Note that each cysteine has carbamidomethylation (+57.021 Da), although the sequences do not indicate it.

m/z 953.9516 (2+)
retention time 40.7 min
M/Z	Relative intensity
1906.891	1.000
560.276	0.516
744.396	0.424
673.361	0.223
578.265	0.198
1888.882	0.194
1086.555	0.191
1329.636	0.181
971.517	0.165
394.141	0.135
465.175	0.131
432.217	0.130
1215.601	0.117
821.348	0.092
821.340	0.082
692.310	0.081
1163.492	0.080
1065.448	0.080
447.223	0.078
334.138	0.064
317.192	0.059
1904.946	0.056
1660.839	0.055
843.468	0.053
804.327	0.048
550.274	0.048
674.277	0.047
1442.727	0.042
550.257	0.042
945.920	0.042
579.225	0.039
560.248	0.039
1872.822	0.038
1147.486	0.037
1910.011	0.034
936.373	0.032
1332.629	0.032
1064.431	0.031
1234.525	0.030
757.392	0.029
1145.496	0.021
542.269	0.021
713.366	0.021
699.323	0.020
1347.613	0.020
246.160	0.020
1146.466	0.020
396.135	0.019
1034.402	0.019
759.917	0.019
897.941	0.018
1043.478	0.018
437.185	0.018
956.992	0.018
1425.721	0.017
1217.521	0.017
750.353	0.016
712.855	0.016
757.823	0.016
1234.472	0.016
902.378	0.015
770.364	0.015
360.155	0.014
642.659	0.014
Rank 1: MDFALNEDQVAIQDAAR
How sure: 99%
PTMs: none
Precursor mass error: -0.2 ppm
Explained intensity: 81%
Backbone bonds with an ion: 14 of 16
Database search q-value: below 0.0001
Protein: Acyl-CoA dehydrogenase, short-chain specific (CCNA_01412, A0A0H3C6G8)
Location: 3-19
Neutral mass: 1905.889 Da
Order not fixed by the main ion series: M1-D2, A16-R17
Peak assignments:
  1906.891 parent
  560.276 y5
  744.396 y7
  673.361 y6
  578.265 b5
  1086.555 y10
  1329.636 y12
  971.517 y9
  394.141 b3
  465.175 b4
  432.217 y4
  1215.601 y11
  821.348 b7
  692.310 b6
  1163.492 b10
  447.223 int. DFAL
  334.138 int. DFA
  317.192 y3
  1660.839 y15
  843.468 y8
  804.327 b7-NH3
  1442.727 y13
  560.248 b5-H2O
  936.373 b8
  1064.431 b9
  1234.525 b11
  757.392 y14^2+
  1145.496 b10-H2O
  542.269 y5-H2O
  713.366 y13-NH3^2+
  1347.613 b12
  246.160 y2
  1146.466 b10-NH3
  437.185 a4
  1425.721 y13-NH3
  1217.521 b11-NH3
  712.855 y13-H2O^2+

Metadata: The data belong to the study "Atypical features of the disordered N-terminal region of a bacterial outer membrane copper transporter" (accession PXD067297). Derived from Caulobacter vibrioides NA1000. Sample conditions: strain: NA1000; medium: PYE. Enzyme used for proteolysis: trypsin. These spectra were measured on timsTOF Pro.